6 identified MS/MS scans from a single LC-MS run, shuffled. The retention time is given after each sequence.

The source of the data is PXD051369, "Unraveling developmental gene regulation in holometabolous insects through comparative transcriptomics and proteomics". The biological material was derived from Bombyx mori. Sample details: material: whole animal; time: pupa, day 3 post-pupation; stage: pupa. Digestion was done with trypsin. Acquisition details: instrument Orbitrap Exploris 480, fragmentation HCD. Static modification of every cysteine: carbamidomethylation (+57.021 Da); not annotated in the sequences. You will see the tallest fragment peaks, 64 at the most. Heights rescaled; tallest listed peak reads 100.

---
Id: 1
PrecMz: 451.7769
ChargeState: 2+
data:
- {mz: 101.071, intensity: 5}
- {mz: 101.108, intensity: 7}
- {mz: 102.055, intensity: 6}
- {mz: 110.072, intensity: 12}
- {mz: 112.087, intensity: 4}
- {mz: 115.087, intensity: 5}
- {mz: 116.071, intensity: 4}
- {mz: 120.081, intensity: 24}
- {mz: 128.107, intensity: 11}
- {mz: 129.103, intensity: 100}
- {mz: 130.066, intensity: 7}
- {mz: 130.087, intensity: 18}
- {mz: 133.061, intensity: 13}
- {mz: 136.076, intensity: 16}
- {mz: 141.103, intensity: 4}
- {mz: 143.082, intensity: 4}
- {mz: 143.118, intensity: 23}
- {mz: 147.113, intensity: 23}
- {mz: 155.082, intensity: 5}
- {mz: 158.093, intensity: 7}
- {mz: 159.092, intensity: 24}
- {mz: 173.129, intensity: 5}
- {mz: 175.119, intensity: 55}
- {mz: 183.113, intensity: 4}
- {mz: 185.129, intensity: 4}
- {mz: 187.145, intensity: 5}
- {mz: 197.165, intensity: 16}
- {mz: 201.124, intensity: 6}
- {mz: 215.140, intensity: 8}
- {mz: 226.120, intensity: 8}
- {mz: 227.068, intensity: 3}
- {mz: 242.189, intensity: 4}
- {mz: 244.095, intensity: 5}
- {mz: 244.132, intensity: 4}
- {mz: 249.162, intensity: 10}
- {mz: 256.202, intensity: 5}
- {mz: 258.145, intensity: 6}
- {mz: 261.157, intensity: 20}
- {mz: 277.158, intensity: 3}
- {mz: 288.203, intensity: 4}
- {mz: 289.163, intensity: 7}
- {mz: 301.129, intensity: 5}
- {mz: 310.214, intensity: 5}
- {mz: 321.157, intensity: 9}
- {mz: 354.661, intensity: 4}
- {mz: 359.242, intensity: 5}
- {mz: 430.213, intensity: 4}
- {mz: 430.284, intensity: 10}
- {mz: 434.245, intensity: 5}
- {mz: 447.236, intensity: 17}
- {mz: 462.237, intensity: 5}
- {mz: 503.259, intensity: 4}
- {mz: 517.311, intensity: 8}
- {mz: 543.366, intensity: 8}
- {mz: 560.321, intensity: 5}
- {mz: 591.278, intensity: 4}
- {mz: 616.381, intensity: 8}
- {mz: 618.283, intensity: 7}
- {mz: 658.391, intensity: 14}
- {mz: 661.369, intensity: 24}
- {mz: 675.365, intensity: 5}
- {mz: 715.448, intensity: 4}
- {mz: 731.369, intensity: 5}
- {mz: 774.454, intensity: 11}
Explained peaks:
101.108: a1
129.103: y1-H2O
130.087: y1-NH3
147.113: y1
159.092: imm W
242.189: b2
244.132: y2-NH3
261.157: y2
430.213: y3-NH3
447.236: y3
560.321: y4
661.369: y5
774.454: y6
Proposed peptide: KITLWNK (0.99)
Elution time: 49.1 minutes

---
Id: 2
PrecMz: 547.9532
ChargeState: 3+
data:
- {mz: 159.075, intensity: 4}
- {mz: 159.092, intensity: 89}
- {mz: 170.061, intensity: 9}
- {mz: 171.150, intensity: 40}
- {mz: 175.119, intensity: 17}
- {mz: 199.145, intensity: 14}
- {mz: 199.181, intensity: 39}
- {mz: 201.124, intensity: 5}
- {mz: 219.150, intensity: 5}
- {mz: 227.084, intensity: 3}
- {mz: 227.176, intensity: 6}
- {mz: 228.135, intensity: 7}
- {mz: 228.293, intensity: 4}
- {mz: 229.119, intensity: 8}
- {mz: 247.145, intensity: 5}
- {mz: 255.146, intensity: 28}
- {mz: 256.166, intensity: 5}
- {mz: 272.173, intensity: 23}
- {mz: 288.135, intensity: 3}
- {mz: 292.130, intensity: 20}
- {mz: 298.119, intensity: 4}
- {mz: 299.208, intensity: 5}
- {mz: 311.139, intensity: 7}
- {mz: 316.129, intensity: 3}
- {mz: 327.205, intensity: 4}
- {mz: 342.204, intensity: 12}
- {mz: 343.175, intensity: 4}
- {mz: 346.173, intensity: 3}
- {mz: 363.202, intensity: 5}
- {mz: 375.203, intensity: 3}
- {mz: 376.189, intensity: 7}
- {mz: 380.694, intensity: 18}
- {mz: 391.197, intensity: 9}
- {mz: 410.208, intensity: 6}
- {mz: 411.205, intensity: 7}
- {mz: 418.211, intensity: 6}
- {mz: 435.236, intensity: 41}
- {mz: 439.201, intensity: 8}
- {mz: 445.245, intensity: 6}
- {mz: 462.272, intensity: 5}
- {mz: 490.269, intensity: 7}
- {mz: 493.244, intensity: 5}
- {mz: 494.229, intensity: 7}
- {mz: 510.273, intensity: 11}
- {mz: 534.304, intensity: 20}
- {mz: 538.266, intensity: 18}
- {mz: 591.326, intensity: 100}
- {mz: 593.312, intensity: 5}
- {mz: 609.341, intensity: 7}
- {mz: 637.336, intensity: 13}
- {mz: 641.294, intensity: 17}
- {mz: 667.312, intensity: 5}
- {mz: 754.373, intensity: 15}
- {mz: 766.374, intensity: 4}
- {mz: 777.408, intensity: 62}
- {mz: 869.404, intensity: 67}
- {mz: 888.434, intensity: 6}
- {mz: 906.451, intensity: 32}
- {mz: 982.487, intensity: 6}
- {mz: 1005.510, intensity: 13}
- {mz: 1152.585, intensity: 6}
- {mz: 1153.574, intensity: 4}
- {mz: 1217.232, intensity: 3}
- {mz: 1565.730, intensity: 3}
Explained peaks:
159.092: imm W
171.150: a2
175.119: y1
199.145: b2
201.124: internal VE-CO
219.150: internal FV-CO
228.135: internal VGA
229.119: internal VE
247.145: internal FV
255.146: y2-NH3
256.166: b3
272.173: y2
288.135: internal EW-CO
292.130: internal GAY
298.119: internal EW-H2O
299.208: a4
311.139: internal YF
316.129: internal EW
327.205: b4
343.175: internal WGV
376.189: internal FVE
380.694: y6-NH3^2
391.197: internal VGAY
410.208: internal YFV
418.211: y3-NH3
435.236: y3
439.201: internal GAYF
462.272: a5
490.269: b5
534.304: y4
591.326: y5
609.341: a6
637.336: b6
777.408: y6
888.434: y7-H2O
906.451: y7
1005.510: y8
1152.585: y9
Proposed peptide: VVGAYFVEWGVYPR (0.99)
Probable co-eluting peptide: LIDIFMGMR (2+), giving b2 227.176, b3 342.204, y5 641.294, y6 754.373, y7 869.404, y8 982.487
Elution time: 108.3 minutes

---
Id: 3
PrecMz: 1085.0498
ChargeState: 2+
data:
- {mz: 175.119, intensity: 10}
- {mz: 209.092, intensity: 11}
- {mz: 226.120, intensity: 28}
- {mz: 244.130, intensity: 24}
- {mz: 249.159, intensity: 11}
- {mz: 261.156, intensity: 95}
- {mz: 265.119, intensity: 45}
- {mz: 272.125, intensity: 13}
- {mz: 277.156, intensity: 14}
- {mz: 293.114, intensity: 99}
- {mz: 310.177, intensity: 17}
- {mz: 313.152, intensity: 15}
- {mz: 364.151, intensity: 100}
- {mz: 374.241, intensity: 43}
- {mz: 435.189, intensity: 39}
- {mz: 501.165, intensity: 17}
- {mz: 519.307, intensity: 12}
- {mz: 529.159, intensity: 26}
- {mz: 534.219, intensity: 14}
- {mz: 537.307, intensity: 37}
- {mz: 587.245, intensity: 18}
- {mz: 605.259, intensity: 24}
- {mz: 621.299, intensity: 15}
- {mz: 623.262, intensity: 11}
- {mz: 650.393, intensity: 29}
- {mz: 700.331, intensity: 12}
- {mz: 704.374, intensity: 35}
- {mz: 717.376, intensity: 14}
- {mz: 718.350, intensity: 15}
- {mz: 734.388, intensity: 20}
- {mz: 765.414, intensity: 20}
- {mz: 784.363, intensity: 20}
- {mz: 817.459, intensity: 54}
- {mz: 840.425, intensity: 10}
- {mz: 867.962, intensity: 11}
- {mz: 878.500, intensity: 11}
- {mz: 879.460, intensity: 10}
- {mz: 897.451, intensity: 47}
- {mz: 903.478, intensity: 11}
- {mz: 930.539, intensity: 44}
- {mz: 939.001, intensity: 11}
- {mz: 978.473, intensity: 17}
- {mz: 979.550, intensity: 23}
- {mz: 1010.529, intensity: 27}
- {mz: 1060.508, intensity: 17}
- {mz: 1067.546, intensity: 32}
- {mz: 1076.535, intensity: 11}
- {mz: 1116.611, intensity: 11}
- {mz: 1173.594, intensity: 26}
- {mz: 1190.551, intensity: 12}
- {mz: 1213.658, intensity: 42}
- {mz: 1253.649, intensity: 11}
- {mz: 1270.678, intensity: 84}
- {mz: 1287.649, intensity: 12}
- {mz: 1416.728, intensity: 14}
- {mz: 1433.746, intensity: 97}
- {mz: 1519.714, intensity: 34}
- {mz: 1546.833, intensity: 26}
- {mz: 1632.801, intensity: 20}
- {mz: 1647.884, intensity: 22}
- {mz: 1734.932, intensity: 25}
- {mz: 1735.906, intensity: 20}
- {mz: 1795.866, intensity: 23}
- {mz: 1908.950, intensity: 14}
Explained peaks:
244.130: y2-NH3
249.159: internal IY-CO
261.156: y2
265.119: a2
272.125: internal EAA
277.156: internal IY
293.114: b2
364.151: b3
374.241: y3
435.189: b4
537.307: y4
605.259: b6-H2O
623.262: b6
650.393: y5
717.376: y12^2
718.350: b7-H2O
765.414: y6
867.962: y15^2
878.500: y7
903.478: y16^2
939.001: y17^2
979.550: y8
1076.535: p-NH3^2
1116.611: y9
1190.551: b11
1213.658: y10
1253.649: y11-NH3
1270.678: y11
1416.728: y12-NH3
1433.746: y12
1519.714: b14
1546.833: y13
1632.801: b15
1647.884: y14
1734.932: y15
1795.866: b16
1908.950: b17
Proposed peptide: YEAASTIYGPHTLDIYLNK (0.99)
Elution time: 90.4 minutes

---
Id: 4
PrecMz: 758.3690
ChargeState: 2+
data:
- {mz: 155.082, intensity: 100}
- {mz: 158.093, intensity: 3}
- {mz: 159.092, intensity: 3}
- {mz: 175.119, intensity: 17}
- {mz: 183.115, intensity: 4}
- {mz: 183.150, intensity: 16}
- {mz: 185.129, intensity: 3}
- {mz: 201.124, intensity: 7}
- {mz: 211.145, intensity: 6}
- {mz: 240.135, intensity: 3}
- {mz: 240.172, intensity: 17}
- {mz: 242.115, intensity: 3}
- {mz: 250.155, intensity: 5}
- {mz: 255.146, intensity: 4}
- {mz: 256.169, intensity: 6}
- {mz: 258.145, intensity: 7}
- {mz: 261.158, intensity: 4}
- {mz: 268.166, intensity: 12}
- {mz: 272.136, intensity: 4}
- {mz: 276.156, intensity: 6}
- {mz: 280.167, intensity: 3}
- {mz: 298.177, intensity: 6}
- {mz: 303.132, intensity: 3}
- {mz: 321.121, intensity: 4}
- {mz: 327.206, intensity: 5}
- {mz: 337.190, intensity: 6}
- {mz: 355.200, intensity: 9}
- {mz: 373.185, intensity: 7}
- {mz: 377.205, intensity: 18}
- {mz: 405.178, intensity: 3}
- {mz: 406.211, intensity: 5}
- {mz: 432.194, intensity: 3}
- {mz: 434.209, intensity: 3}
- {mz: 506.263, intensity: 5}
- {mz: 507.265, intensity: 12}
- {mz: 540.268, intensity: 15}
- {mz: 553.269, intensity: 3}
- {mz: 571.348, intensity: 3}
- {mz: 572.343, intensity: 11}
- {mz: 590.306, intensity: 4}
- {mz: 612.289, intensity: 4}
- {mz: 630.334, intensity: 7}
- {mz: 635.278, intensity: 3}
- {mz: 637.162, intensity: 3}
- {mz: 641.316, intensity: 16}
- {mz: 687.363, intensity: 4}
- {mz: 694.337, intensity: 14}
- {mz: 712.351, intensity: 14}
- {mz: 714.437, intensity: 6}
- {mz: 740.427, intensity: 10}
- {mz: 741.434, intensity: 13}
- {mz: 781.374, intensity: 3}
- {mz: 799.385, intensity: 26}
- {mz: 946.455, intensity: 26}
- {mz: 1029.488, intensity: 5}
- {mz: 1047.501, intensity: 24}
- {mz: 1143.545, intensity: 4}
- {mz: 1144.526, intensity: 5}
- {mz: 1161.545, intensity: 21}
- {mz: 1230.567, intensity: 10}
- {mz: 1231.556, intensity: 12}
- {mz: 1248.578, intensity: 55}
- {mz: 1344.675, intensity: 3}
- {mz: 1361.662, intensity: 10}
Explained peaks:
155.082: b2
183.115: internal IS-H2O
183.150: internal PI-CO
201.124: internal IS
211.145: internal PI
240.172: a3
250.155: b3-H2O
258.145: y2-H2O
268.166: b3
276.156: y2
280.167: internal PIS-H2O
298.177: internal PIS
303.132: internal SNT
327.206: a4
337.190: b4-H2O
355.200: b4
377.205: y3
540.268: y4
641.316: y5
694.337: y6-H2O
712.351: y6
781.374: y7-H2O
799.385: y7
946.455: y8
1029.488: y9-H2O
1047.501: y9
1144.526: y10-NH3
1161.545: y10
1230.567: y11-H2O
1231.556: y11-NH3
1248.578: y11
1361.662: y12
Proposed peptide: GPISNTFSATYTEK (0.99)
Elution time: 63.9 minutes

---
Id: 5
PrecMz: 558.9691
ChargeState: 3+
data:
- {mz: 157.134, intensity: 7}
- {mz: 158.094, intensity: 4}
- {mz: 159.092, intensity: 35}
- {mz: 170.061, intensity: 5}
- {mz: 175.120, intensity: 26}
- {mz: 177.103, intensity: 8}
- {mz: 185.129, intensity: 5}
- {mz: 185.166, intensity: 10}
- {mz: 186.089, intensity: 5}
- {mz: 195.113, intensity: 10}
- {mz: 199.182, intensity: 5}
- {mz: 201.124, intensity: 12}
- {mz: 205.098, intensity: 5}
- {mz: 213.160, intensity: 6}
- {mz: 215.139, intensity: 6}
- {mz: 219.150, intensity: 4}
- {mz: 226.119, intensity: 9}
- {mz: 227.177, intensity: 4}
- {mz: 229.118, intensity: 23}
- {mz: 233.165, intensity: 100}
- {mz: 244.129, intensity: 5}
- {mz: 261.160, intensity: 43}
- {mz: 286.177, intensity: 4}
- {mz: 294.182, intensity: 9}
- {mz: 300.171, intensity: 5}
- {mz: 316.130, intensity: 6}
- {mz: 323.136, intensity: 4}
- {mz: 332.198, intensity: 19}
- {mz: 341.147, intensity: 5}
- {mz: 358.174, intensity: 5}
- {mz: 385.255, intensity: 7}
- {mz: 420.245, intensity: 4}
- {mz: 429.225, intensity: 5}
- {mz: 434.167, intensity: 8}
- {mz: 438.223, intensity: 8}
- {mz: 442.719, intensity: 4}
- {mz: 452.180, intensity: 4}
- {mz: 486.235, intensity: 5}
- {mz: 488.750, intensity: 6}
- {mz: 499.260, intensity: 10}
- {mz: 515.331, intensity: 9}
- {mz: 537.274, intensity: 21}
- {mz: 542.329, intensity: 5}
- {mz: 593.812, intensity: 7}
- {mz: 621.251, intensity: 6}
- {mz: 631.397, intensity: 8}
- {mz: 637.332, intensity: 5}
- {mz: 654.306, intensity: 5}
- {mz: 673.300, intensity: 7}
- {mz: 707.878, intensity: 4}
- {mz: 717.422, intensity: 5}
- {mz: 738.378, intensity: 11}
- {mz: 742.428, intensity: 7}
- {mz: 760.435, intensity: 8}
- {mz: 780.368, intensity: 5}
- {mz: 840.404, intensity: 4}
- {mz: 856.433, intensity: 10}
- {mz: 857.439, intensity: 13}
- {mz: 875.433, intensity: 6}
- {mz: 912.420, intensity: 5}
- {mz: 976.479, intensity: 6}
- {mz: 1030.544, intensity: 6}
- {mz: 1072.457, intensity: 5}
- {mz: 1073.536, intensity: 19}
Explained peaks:
158.094: internal NA-CO
185.166: internal LV-CO
186.089: internal NA
201.124: internal VE-CO
213.160: internal LV
229.118: internal VE
233.165: a2
261.160: b2
294.182: y2
429.225: y8-H2O^2
438.223: y8^2
488.750: y9^2
537.274: y10^2
593.812: y11^2
637.332: y6
707.878: y13^2
738.378: y7
857.439: y8-H2O
875.433: y8
976.479: y9
1073.536: y10
Proposed peptide: FLVELPTHTSNAAFK (0.99)
Elution time: 84.7 minutes

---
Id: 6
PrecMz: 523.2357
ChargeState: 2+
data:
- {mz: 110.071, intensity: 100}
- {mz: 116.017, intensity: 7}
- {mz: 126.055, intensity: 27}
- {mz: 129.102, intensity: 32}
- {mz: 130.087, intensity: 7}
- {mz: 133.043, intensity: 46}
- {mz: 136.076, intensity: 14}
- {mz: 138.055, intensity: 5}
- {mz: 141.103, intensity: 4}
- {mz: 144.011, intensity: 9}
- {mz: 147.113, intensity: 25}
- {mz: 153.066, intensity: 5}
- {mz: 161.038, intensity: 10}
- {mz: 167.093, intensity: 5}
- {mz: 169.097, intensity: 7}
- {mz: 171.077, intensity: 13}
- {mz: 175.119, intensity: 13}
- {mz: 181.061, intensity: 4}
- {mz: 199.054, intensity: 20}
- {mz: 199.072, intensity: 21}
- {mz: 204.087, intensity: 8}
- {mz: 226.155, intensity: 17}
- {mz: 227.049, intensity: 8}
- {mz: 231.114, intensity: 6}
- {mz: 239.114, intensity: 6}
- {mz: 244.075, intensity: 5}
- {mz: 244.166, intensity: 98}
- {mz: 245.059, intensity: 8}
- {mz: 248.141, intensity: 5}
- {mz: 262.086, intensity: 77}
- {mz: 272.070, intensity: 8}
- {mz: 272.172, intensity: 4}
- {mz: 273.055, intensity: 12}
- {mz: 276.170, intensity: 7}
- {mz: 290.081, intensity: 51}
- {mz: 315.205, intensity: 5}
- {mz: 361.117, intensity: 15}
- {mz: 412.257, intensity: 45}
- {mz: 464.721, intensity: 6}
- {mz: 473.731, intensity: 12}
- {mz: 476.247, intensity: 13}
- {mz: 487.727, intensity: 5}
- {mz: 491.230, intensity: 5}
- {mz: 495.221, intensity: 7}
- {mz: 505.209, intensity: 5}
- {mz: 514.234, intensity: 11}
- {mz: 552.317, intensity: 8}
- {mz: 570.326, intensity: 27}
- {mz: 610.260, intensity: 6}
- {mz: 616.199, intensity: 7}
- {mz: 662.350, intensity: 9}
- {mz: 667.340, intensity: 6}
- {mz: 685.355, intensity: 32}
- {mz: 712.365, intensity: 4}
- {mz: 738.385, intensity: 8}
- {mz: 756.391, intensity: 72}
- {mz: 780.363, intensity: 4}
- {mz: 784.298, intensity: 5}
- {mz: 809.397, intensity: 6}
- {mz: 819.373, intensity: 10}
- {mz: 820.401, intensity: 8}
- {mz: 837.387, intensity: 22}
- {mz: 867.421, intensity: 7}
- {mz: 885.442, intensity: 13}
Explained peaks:
129.102: y1-H2O
130.087: y1-NH3
133.043: a1
141.103: internal PA-CO
147.113: y1
169.097: internal PA
226.155: y2-H2O
244.166: y2
262.086: a2
272.070: b2-H2O
290.081: b2
315.205: y3
361.117: b3
412.257: y4
514.234: p-H2O^2
552.317: y6-H2O
570.326: y6
616.199: b6-H2O
667.340: y7-H2O
685.355: y7
738.385: y8-H2O
756.391: y8
784.298: b8-H2O
867.421: y9-H2O
885.442: y9
Proposed peptide: CEADGTPAPK (0.99)
Elution time: 22.5 minutes